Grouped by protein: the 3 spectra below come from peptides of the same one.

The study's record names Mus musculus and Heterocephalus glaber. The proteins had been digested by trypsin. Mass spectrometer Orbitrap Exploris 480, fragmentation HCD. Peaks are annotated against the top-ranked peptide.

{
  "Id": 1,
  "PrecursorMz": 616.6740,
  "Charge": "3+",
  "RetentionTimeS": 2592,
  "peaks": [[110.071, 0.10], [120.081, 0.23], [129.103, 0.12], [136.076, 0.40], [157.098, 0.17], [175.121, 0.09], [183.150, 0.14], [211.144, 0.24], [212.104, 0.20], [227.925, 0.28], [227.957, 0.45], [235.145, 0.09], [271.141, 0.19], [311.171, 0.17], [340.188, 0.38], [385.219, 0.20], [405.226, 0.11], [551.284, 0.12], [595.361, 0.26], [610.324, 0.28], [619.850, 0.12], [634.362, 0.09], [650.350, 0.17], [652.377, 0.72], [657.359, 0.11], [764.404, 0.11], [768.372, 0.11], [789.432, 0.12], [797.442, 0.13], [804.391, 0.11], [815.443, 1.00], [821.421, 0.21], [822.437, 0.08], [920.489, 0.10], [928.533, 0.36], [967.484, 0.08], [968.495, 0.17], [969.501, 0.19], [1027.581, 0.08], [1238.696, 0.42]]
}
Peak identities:
385.22  y3+ +HTK
595.36  y5+ +PL
652.38  y6+ +G
815.44  y7+ +Y
928.53  y8+ +L
1027.58  y9+ +V
1238.70  y11+ +PN
619.85  y11++
789.43  y14++ +PLE
157.10  b2+ +VG
271.14  b3+ +N
610.32  b6+ +PLE
821.42  b8+ +PN
920.49  b9+ +V
634.36  y6-H2O+
797.44  y7-H2O+
804.39  b8-NH3+
129.10  a2+
183.15  PL-CO internal
211.14  PL internal
212.10  NP internal
311.17  PNV internal
340.19  PLE internal
405.23  GPLH internal
551.28  PLEPN internal
650.35  PLEPNV internal
110.07  imm. H
136.08  imm. Y
Call: VGNPLEPNVLYGPLHTK 99%

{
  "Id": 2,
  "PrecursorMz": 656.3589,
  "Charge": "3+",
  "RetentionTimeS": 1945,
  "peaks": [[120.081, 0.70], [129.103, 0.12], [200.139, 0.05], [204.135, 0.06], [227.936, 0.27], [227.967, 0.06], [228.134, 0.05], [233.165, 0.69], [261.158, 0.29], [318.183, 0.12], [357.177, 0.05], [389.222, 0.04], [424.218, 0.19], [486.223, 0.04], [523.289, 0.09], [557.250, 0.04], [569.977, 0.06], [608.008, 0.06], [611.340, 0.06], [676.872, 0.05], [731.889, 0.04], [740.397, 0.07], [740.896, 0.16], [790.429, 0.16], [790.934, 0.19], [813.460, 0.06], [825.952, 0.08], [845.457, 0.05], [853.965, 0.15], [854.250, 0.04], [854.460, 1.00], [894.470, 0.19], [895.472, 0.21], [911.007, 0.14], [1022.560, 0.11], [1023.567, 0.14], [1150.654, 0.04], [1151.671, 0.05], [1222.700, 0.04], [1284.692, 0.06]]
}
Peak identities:
204.14  y2+ +GK
424.22  y4+ +YG
523.29  y5+ +V
894.47  y10+
1022.56  y11+ +K
1150.65  y12+ +K
611.34  y13++ +A
740.40  y15++ +EE
261.16  b2+ +FL
318.18  b3+ +G
389.22  b4+ +A
853.97  b17++
129.10  y1-H2O+
731.89  y15-NH3++
845.46  b17-NH3++
233.17  a2+
200.14  AK internal
228.13  GAV internal
357.18  GAVE internal
120.08  imm. F
895.47  y10+ iso1
1023.57  y11+ iso1
Call: FLGAVEEAKKGGGTVVYGGK 99%

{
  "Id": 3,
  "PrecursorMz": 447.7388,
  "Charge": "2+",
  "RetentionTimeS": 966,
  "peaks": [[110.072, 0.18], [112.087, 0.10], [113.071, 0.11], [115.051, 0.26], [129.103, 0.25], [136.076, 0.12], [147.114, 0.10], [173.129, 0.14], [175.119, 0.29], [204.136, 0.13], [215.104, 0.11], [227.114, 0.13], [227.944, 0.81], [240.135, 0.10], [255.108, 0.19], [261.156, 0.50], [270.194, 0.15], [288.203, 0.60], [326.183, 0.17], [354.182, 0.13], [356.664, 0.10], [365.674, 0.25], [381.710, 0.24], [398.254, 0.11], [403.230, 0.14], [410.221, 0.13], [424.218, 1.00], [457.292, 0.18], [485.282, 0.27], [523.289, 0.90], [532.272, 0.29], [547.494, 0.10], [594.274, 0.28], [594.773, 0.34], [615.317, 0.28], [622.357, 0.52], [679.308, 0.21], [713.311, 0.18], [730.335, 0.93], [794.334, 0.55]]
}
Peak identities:
147.11  y1+ +K
204.14  y2+ +G
261.16  y3+ +G
424.22  y4+ +Y
523.29  y5+ +V
622.36  y6+ +V
115.05  b2+ +GG
129.10  y1-H2O+
381.71  y8-H2O++
410.22  y9-H2O++
255.11  b4-H2O+
354.18  b5-H2O+
136.08  imm. Y
Call: GGGTVVYGGK 99%

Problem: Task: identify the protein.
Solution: Alpha-aminoadipic semialdehyde dehydrogenase (ALDH7A1, G5BHU2, Heterocephalus glaber).

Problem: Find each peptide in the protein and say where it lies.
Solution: VGNPLEPNVLYGPLHTK (359-375), FLGAVEEAKKGGGTVVYGGK (381-400), GGGTVVYGGK (391-400).

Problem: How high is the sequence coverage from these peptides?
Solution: 37 out of 539 residues (7%).